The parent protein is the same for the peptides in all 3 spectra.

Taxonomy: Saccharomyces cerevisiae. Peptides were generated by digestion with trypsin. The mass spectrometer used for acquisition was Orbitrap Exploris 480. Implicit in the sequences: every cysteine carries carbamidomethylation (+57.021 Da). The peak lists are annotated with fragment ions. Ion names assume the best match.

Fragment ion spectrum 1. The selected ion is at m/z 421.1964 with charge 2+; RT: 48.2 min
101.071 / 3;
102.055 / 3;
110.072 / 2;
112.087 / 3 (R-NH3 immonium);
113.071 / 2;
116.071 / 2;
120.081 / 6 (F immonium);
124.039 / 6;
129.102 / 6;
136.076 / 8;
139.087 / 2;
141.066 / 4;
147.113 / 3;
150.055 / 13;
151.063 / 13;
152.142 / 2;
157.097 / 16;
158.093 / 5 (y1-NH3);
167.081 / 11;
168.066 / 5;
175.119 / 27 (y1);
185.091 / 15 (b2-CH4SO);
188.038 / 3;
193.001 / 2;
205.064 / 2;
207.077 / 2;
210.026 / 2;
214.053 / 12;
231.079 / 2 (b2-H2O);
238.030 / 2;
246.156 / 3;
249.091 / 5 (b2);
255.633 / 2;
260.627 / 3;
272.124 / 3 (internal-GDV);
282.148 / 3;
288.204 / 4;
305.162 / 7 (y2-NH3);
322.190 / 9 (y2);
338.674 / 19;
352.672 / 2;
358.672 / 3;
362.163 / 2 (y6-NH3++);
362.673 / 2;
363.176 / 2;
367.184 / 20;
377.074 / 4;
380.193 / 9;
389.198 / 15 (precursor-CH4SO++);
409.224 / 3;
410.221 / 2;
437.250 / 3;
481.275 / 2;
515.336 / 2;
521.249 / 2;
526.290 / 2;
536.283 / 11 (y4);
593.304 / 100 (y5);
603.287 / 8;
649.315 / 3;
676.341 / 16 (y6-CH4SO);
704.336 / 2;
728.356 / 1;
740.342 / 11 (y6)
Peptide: TM[Oxidation]GDVFR
Reliability: 99%

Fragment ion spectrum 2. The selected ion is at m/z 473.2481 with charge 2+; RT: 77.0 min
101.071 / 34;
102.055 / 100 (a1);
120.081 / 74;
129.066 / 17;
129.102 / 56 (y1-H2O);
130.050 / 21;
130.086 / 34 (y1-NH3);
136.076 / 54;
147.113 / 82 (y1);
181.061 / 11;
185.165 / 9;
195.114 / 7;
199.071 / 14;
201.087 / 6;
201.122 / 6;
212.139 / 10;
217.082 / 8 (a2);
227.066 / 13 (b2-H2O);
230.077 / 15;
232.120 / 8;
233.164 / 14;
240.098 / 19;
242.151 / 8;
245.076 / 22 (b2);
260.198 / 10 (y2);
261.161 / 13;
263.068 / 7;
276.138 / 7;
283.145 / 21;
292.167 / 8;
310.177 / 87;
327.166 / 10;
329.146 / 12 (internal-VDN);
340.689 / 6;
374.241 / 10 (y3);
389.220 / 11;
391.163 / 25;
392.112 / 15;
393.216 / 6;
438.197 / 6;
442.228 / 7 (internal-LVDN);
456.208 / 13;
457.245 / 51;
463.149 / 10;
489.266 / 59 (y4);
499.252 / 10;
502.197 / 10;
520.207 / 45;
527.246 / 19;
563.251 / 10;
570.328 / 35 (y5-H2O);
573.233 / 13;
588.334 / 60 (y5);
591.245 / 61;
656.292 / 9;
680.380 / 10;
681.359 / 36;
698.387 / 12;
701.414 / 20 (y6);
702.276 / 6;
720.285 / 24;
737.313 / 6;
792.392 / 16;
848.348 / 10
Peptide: EDLVDNLK
Reliability: 99%

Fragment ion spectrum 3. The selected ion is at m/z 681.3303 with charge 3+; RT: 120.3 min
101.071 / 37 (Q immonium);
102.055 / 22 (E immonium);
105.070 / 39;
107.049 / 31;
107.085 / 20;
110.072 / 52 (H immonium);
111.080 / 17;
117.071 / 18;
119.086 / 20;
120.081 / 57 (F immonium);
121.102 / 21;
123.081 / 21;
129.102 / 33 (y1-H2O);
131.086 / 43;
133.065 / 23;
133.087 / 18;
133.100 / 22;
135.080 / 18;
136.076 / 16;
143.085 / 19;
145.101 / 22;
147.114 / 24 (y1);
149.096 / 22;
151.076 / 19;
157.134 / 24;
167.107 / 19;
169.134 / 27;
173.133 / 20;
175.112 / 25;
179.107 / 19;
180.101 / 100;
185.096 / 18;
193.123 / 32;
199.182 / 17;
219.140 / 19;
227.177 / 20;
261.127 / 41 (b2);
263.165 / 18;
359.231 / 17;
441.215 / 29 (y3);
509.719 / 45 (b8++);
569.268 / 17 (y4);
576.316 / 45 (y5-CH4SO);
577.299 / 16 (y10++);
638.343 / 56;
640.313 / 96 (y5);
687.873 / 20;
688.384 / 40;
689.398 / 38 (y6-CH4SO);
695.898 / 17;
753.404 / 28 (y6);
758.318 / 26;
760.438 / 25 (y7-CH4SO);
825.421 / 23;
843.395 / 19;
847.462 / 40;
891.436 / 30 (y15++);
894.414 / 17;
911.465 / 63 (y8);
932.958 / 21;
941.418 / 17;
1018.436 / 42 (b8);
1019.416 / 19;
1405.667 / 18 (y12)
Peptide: IM[Oxidation]TFQHDEISAIAQM[Oxidation]FK
Reliability: 99%

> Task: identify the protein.
Mitochondrial distribution and morphology protein 38 (MDM38, Q08179).

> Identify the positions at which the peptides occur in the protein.
TMGDVFR (132-138), IMTFQHDEISAIAQMFK (233-249), EDLVDNLK (328-335).

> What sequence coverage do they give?
6% of the protein: 32 of 573 residues.